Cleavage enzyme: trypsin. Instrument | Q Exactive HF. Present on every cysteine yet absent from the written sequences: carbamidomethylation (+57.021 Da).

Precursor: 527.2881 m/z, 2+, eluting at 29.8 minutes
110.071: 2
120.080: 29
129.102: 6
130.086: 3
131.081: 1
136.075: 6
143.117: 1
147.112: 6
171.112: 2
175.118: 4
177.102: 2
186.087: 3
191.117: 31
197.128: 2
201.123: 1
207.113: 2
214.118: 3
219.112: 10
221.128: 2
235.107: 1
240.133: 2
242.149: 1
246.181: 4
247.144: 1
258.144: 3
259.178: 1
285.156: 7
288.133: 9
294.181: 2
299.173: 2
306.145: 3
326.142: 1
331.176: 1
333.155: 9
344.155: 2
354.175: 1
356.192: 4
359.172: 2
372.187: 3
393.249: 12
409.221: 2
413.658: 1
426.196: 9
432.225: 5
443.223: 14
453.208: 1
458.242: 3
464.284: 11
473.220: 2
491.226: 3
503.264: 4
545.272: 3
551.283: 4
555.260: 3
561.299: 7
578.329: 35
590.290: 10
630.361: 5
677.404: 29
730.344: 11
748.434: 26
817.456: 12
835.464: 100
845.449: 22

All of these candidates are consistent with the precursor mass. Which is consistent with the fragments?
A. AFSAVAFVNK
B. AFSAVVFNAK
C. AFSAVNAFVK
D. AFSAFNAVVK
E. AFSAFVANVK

Result: C, AFSAVNAFVK.

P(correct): 0.99
Peaks accounted for: 120.080 (immonium F); 129.102 (y1-H2O); 130.086 (y1-NH3); 143.117 (internal AV-CO); 147.112 (y1); 171.112 (internal AV); 186.087 (internal NA); 191.117 (a2); 207.113 (internal FS-CO); 214.118 (internal VN); 219.112 (b2); 235.107 (internal FS); 240.133 (internal SAV-H2O); 246.181 (y2); 247.144 (internal FV); 258.144 (internal SAV); 285.156 (internal AVN); 288.133 (b3-H2O); 306.145 (b3); 333.155 (internal NAF); 356.192 (internal AVNA); 359.172 (b4-H2O); 372.187 (internal SAVN); 393.249 (y3); 432.225 (internal VNAF); 458.242 (b5-H2O); 464.284 (y4); 561.299 (y5-NH3); 578.329 (y5); 590.290 (b6); 677.404 (y6); 748.434 (y7); 817.456 (y8-H2O); 835.464 (y8)